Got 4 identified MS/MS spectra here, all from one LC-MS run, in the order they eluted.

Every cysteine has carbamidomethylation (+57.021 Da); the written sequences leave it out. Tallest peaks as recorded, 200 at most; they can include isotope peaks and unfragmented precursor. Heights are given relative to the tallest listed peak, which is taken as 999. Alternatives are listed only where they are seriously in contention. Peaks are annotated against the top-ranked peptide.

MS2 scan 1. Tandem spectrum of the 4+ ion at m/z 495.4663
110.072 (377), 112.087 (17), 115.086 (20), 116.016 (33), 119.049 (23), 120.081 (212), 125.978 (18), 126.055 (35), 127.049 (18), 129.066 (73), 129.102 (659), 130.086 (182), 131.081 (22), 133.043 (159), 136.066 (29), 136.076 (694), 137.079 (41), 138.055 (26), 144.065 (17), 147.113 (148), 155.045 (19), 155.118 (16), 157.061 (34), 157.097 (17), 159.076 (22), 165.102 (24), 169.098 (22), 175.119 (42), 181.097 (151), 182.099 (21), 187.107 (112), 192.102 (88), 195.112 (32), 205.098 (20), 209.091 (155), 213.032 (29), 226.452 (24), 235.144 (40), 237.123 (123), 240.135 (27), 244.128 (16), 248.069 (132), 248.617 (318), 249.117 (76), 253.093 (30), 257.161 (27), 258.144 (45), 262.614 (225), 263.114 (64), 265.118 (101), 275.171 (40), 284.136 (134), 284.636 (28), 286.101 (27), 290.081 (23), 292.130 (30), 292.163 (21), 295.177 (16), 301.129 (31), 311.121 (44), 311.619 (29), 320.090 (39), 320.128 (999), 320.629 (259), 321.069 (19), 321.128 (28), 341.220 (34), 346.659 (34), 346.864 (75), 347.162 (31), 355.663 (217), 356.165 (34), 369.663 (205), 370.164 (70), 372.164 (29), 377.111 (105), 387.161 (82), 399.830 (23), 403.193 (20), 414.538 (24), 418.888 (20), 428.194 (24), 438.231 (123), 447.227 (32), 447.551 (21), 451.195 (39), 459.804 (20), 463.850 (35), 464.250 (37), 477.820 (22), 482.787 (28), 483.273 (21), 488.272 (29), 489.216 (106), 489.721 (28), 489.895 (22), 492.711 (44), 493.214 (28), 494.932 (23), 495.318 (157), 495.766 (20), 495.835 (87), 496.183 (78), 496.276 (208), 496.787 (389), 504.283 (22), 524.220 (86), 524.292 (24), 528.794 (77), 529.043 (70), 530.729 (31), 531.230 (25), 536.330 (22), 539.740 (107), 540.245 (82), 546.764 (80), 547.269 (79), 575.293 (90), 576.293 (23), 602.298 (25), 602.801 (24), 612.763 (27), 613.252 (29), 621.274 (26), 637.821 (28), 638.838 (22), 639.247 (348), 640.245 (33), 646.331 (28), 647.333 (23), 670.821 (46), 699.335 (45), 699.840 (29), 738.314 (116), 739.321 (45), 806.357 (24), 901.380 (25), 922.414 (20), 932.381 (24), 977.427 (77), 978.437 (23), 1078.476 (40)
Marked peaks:
147.113 → y1
275.171 → y2
438.231 → y3
575.293 → y4
646.331 → y5
806.357 → y6
977.427 → y8
489.216 → y8++
1078.476 → y9
539.740 → y9++
621.274 → y10++
387.161 → b3
524.220 → b4
262.614 → b4++
639.247 → b5
320.128 → b5++
738.314 → b6
369.663 → b6++
901.380 → b7
451.195 → b7++
301.129 → b7+++
129.102 → y1-H2O
130.086 → y1-NH3
257.161 → y2-H2O
258.144 → y2-NH3
530.729 → y9-H2O++
612.763 → y10-NH3++
311.121 → b5-H2O++
492.711 → b8-H2O++
131.081 → internal TG-CO
159.076 → internal TG
237.123 → internal YT-CO
253.093 → internal DH
265.118 → internal YT
292.130 → internal YQ
372.164 → internal AHY
110.072 → imm. H
112.087 → imm. R-NH3
133.043 → imm. C(cam)
136.076 → imm. Y
137.079 → imm. Y isotope
263.114 → b4++ isotope
311.619 → b5-H2O++ isotope
320.629 → b5++ isotope
321.128 → b5++ 2nd isotope
370.164 → b6++ isotope
489.721 → y8++ isotope
493.214 → b8-H2O++ isotope
531.230 → y9-H2O++ isotope
540.245 → y9++ isotope
576.293 → y4 isotope
640.245 → b5 isotope
647.333 → y5 isotope
739.321 → b6 isotope
978.437 → y8 isotope
First choice: DRDHDVYTGNCAHYQK [99%]
Calculated mass: 1977.8388 Da | Protein's organism: Homo sapiens

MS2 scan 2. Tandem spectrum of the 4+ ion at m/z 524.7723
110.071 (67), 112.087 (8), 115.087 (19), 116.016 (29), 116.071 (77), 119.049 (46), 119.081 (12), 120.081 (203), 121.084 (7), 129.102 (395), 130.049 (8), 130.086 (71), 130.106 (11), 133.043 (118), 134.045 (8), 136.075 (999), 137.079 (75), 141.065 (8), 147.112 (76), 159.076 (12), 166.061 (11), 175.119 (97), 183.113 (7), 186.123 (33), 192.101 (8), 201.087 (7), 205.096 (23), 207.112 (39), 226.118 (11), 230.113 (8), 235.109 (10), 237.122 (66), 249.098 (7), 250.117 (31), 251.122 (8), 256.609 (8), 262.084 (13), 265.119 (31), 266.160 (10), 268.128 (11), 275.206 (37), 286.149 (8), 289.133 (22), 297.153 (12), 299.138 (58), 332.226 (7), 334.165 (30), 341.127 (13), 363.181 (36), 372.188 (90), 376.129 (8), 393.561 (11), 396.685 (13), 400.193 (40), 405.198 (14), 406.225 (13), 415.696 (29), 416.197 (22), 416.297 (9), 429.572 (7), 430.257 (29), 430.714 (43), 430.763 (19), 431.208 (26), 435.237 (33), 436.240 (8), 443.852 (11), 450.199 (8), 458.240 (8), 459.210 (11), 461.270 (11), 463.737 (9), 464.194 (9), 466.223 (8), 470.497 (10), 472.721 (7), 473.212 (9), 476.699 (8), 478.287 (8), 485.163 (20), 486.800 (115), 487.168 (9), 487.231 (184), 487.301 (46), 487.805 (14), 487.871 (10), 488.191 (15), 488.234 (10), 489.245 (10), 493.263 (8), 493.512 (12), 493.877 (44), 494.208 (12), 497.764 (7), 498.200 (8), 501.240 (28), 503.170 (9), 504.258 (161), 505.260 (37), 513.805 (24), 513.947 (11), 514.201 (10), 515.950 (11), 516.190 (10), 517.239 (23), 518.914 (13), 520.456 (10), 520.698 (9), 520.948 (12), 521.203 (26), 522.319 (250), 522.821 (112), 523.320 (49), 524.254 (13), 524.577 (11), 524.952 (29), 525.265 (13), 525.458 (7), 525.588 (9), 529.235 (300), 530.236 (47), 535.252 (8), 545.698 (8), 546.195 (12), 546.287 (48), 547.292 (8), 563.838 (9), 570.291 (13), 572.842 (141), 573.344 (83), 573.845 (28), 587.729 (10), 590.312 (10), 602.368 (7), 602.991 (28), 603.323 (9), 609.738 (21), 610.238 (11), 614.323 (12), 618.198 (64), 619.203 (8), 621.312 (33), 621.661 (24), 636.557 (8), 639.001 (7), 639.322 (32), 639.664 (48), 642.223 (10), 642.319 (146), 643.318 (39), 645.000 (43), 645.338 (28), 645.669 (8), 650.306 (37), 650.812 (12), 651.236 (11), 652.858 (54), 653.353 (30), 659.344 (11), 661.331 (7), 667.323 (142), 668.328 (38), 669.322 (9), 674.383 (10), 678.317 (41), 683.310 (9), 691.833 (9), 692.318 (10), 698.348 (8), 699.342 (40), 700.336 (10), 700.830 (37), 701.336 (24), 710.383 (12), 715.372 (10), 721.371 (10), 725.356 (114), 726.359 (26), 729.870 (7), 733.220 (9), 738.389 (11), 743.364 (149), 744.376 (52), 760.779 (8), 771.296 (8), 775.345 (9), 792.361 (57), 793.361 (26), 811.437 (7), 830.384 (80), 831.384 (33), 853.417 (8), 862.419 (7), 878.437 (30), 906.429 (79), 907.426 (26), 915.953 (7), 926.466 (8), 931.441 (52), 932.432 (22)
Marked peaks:
175.119 → y1
416.297 → y3
430.257 → y7++
486.800 → y8++
522.319 → y9++
572.842 → y10++
652.858 → y11++
738.389 → y13++
645.000 → y17+++
235.109 → b2
678.317 → b6
792.361 → b7
396.685 → b7++
476.699 → b8++
478.287 → y8-NH3++
513.805 → y9-NH3++
563.838 → y10-H2O++
729.870 → y13-NH3++
207.112 → a2
376.129 → internal NCT
112.087 → imm. R-NH3
133.043 → imm. C(cam)
136.075 → imm. Y
134.045 → imm. C(cam) isotope
137.079 → imm. Y isotope
487.301 → y8++ isotope
487.805 → y8++ 2nd isotope
522.821 → y9++ isotope
523.320 → y9++ 2nd isotope
573.344 → y10++ isotope
573.845 → y10++ 2nd isotope
645.338 → y17+++ isotope
645.669 → y17+++ 2nd isotope
793.361 → b7 isotope
First choice: YARTEGNCTALTRGELKR [99%]
Calculated mass: 2095.0593 Da | Protein's organism: Homo sapiens

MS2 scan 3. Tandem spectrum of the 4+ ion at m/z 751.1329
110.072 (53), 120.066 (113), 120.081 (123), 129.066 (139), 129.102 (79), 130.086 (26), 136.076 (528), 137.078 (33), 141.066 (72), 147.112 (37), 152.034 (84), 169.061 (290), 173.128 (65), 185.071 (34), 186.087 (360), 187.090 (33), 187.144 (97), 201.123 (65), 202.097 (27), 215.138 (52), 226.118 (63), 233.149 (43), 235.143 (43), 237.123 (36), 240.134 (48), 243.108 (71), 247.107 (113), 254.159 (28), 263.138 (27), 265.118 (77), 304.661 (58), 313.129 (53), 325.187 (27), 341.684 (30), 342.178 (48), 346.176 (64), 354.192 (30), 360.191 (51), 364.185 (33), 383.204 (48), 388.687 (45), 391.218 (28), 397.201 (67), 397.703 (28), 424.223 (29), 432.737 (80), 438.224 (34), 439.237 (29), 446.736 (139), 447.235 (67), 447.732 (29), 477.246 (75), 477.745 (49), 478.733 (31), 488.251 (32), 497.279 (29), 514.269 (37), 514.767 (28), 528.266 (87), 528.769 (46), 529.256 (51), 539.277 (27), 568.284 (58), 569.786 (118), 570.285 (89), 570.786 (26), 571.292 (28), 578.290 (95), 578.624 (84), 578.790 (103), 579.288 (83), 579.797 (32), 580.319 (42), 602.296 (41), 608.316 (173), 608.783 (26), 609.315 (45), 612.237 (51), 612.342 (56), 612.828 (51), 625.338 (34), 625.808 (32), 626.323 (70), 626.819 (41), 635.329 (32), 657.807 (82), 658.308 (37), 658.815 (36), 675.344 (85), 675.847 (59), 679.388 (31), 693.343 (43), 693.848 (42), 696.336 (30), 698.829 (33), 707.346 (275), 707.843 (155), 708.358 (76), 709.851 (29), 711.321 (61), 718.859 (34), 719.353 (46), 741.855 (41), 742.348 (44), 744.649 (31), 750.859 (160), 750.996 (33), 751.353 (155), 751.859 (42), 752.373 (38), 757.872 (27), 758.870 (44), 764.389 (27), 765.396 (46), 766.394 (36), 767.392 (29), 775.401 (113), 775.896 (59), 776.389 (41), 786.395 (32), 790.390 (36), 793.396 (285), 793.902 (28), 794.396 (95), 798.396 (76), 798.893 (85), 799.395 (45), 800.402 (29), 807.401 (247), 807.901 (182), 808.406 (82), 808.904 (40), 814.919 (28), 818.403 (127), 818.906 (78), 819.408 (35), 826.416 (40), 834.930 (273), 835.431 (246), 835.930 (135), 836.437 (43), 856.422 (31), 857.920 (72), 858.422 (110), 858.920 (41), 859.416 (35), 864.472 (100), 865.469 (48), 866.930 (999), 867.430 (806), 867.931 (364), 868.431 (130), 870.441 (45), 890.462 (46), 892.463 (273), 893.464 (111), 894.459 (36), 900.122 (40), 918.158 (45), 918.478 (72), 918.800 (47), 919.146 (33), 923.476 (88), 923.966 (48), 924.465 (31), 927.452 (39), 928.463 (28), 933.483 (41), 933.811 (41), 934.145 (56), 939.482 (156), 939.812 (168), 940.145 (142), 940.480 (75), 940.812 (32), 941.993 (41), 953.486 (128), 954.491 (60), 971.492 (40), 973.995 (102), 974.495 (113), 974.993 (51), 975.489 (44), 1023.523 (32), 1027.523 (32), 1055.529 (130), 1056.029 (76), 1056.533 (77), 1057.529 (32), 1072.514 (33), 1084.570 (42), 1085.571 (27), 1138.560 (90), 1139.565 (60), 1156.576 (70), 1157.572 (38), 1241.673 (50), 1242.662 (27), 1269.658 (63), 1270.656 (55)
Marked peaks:
120.066 → y1
233.149 → y2
818.403 → y14++
866.930 → y15++
578.290 → y15+++
923.476 → y16++
973.995 → y17++
939.482 → y24+++
186.087 → b2
439.237 → b4
568.284 → b5
793.396 → b7
397.201 → b7++
892.463 → b8
446.736 → b8++
1055.529 → b9
528.266 → b9++
1156.576 → b10
578.790 → b10++
1269.658 → b11
635.329 → b11++
918.478 → b16++
215.138 → y2-H2O
834.930 → y15-CH4SO++
857.920 → y15-H2O++
858.422 → y15-NH3++
941.993 → y17-CH4SO++
169.061 → b2-NH3
388.687 → b7-NH3++
438.224 → b8-NH3++
1138.560 → b10-H2O
569.786 → b10-H2O++
626.323 → b11-H2O++
675.344 → b12-NH3++
765.396 → a7
864.472 → a8
173.128 → internal SL-CO
201.123 → internal SL
226.118 → internal QP
235.143 → internal VY-CO
237.123 → internal YT-CO
243.108 → internal NQ
247.107 → internal YT-H2O
254.159 → internal PR
263.138 → internal VY
265.118 → internal YT
325.187 → internal PQV
342.178 → internal NQV
346.176 → internal VYT-H2O
364.185 → internal VYT
383.204 → internal PRE
488.251 → internal PQVY
608.316 → internal PREPQ
696.336 → internal PPSREE
136.076 → imm. Y
137.078 → imm. Y isotope
187.090 → b2 isotope
397.703 → b7++ isotope
447.235 → b8++ isotope
447.732 → b8++ 2nd isotope
528.769 → b9++ isotope
570.285 → b10-H2O++ isotope
570.786 → b10-H2O++ 2nd isotope
571.292 → b10-H2O++ 3rd isotope
578.624 → y15+++ isotope
579.288 → b10++ isotope
609.315 → internal PREPQ isotope
626.819 → b11-H2O++ isotope
675.847 → b12-NH3++ isotope
766.394 → a7 isotope
767.392 → a7 2nd isotope
794.396 → b7 isotope
818.906 → y14++ isotope
819.408 → y14++ 2nd isotope
835.431 → y15-CH4SO++ isotope
835.930 → y15-CH4SO++ 2nd isotope
836.437 → y15-CH4SO++ 3rd isotope
858.920 → y15-NH3++ isotope
859.416 → y15-NH3++ 2nd isotope
865.469 → a8 isotope
867.430 → y15++ isotope
867.931 → y15++ 2nd isotope
868.431 → y15++ 3rd isotope
893.464 → b8 isotope
894.459 → b8 2nd isotope
939.812 → y24+++ isotope
940.145 → y24+++ 2nd isotope
940.480 → y24+++ 3rd isotope
974.495 → y17++ isotope
974.993 → y17++ 2nd isotope
975.489 → y17++ 3rd isotope
1056.533 → b9 isotope
1057.529 → b9 2nd isotope
1139.565 → b10-H2O isotope
1157.572 → b10 isotope
1270.656 → b11 isotope
First choice: GQPREPQVYTLPPSREEM(ox)TKNQVSLT [90%]
Calculated mass: 3000.4975 Da

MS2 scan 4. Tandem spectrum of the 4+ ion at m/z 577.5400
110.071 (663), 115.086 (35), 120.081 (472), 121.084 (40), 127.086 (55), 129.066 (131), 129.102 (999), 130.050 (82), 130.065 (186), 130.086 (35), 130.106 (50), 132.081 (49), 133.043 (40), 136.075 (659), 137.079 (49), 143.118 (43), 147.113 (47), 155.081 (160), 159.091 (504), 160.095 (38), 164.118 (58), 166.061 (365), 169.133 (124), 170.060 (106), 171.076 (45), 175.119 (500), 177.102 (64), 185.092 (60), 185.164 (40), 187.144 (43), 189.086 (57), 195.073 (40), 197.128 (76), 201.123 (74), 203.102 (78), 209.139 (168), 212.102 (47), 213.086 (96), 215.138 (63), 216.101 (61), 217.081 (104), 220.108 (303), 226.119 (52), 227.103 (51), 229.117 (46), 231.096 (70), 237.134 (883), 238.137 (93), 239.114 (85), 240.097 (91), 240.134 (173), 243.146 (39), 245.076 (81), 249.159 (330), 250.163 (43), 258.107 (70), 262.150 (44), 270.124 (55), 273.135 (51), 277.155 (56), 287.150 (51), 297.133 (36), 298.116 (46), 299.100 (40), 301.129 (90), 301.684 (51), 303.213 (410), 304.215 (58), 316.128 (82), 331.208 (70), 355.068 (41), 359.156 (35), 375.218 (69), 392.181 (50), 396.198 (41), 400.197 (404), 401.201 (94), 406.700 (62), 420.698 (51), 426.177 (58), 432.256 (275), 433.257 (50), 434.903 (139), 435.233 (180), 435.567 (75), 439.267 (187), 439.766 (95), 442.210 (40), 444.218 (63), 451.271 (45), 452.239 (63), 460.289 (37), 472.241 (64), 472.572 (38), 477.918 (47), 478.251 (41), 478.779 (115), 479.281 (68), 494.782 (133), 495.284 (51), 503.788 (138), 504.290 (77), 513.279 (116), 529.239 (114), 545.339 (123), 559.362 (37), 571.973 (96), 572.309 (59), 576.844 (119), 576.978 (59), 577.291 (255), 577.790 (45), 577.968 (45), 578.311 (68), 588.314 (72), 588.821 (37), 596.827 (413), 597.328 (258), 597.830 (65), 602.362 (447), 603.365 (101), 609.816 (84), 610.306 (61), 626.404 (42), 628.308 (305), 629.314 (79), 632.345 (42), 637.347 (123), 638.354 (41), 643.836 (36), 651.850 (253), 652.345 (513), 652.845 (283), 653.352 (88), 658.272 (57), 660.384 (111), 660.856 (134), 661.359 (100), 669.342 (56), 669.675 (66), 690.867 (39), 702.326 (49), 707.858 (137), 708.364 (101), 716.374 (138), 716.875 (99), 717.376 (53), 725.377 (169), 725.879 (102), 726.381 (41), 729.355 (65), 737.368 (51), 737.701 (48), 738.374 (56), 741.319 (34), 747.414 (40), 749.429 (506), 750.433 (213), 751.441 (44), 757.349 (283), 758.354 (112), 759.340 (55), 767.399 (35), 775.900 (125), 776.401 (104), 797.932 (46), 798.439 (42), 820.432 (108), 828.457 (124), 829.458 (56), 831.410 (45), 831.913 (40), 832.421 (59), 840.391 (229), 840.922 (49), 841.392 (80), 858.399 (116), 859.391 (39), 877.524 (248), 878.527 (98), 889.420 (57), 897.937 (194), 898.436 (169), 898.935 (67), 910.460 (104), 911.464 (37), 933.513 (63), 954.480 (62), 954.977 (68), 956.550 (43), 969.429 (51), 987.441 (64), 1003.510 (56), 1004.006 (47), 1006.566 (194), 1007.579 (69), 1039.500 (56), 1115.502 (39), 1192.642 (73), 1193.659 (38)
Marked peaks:
175.119 → y1
303.213 → y2
432.256 → y3
545.339 → y4
602.362 → y5
301.684 → y5++
749.429 → y6
375.218 → y6++
877.524 → y7
439.267 → y7++
1006.566 → y8
503.788 → y8++
1192.642 → y9
596.827 → y9++
660.856 → y10++
725.377 → y11++
775.900 → y12++
897.937 → y14++
954.480 → y15++
237.134 → b2
400.197 → b3
513.279 → b4
628.308 → b5
757.349 → b6
858.399 → b7
987.441 → b8
1115.502 → b9
494.782 → y8-H2O++
588.314 → y9-NH3++
651.850 → y10-H2O++
652.345 → y10-NH3++
716.374 → y11-H2O++
831.410 → y13-H2O++
889.420 → y14-NH3++
840.391 → b7-H2O
420.698 → b7-H2O++
969.429 → b8-H2O
209.139 → a2
729.355 → a6
201.123 → internal LD-CO
203.102 → internal ET-CO
213.086 → internal ET-H2O
217.081 → internal DE-CO
229.117 → internal LD
231.096 → internal ET
240.097 → internal EQ-H2O
245.076 → internal DE
249.159 → internal YL-CO
258.107 → internal EQ
273.135 → internal HY-CO
277.155 → internal YL
298.116 → internal WE-H2O
301.129 → internal HY
316.128 → internal WE
359.156 → internal TEQ
392.181 → internal YLD
529.239 → internal HYLD
110.071 → imm. H
120.081 → imm. F
136.075 → imm. Y
159.091 → imm. W
121.084 → imm. F isotope
137.079 → imm. Y isotope
160.095 → imm. W isotope
238.137 → b2 isotope
250.163 → internal YL-CO isotope
304.215 → y2 isotope
401.201 → b3 isotope
433.257 → y3 isotope
439.766 → y7++ isotope
495.284 → y8-H2O++ isotope
504.290 → y8++ isotope
588.821 → y9-NH3++ isotope
597.328 → y9++ isotope
597.830 → y9++ 2nd isotope
603.365 → y5 isotope
629.314 → b5 isotope
652.845 → y10-NH3++ isotope
653.352 → y10-NH3++ 2nd isotope
661.359 → y10++ isotope
716.875 → y11-H2O++ isotope
717.376 → y11-H2O++ 2nd isotope
725.879 → y11++ isotope
726.381 → y11++ 2nd isotope
750.433 → y6 isotope
751.441 → y6 2nd isotope
758.354 → b6 isotope
776.401 → y12++ isotope
831.913 → y13-H2O++ isotope
832.421 → y13-H2O++ 2nd isotope
841.392 → b7-H2O isotope
878.527 → y7 isotope
898.436 → y14++ isotope
898.935 → y14++ 2nd isotope
954.977 → y15++ isotope
First choice: VHYLDETEQWEKFGLEKR [99%]
Calculated mass: 2306.1331 Da | Protein's organism: Homo sapiens

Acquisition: Sample source (organism): Homo sapiens. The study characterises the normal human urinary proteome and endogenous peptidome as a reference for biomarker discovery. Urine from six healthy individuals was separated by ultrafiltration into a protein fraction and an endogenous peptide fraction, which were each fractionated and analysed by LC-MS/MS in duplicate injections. The sample: material: urine; clinical group: healthy; extract: protein fraction (ultrafiltration retentate, digested); fraction: fraction 7-9; method: LC-MS/MS, Q Exactive. Fragment ions were generated by HCD.